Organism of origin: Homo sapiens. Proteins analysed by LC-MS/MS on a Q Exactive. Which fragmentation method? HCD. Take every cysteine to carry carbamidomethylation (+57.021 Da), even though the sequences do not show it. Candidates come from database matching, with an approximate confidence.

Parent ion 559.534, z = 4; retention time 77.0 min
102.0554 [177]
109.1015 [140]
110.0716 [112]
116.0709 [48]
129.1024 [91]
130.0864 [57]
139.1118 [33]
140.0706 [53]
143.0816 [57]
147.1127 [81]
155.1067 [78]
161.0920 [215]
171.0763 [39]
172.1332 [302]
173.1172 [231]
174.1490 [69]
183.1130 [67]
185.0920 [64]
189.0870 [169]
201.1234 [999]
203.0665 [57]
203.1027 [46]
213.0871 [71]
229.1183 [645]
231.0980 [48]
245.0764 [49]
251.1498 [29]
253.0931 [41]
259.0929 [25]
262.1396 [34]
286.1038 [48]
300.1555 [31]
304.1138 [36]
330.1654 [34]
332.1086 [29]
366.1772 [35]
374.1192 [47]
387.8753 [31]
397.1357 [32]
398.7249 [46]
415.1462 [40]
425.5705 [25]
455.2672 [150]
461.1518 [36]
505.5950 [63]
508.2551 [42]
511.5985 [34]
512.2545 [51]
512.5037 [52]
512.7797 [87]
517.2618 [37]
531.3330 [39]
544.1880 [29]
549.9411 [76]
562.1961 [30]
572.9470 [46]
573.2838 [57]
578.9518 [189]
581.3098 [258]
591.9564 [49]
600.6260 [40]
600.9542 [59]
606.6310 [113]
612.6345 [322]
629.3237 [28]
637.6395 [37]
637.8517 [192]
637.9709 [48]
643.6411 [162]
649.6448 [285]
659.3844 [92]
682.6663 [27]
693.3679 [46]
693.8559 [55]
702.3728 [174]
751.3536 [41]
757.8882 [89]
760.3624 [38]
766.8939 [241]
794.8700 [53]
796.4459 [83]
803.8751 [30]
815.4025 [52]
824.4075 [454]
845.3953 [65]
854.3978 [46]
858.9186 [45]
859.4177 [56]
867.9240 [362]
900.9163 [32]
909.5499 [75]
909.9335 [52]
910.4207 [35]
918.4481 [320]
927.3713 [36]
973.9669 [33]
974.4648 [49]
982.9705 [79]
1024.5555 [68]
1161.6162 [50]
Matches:
#1 (carb)-KVETSDEEIHDLHQRIDK, 85%
#2 anything else, 15%
Modifications: carbamylation on the N-terminus
Chemical formula: C93H151N29O35
Theoretical neutral mass: 2234.0927 Da
Share of listed intensity explained: 70%
Protein match: Epoxide hydrolase 1 (EPHX1, P07099)
Residues: 52-69
Species: Homo sapiens
Precursor neutral mass: 2234.107 Da
Stretches of unproven order: K1-V2, Q14-I16
Peaks accounted for:
internal-VE-CO	201.1234
internal-VE	229.1183
y13^2+	824.4075
y14^2+	867.9240
y15^3+	612.6345
y15^2+	918.4481
y9^2+	581.3098
y12^2+	766.8939
internal-TS-CO	161.0920
y10^2+	637.8517
y14^3+	578.9518
imm. E	102.0554
y11^2+	702.3728
internal-TS	189.0870
y7^2+	455.2672
imm. H	110.0716
y5	659.3844
y1-H2O	129.1024
y12-H2O^2+	757.8882
y8^2+	512.7797
y6	796.4459
y1	147.1127
y16^2+	982.9705
y13^3+	549.9411
internal-ET-H2O	213.0871
y8	1024.5555
internal-SD	203.0665
y1-NH3	130.0864
y14-NH3^2+	859.4177
y11-NH3^2+	693.8559
y13-H2O^2+	815.4025
y15-NH3^2+	909.9335
y9	1161.6162
internal-DE	245.0764
y16-NH3^2+	974.4648
internal-TSD-H2O	286.1038
internal-ET	231.0980
internal-DEE	374.1192
internal-ET-CO	203.1027
y11-H2O^2+	693.3679
y6^2+	398.7249
y14-H2O^2+	858.9186
internal-HD	253.0931
internal-TS-H2O	171.0763
internal-TSD	304.1138
internal-SDEE	461.1518
internal-IHD	366.1772
y12^3+	511.5985
internal-VET	330.1654
y2	262.1396
y16-H2O^2+	973.9669
y9^3+	387.8753
internal-SDE	332.1086
internal-IH	251.1498
internal-EE	259.0929
y10^3+	425.5705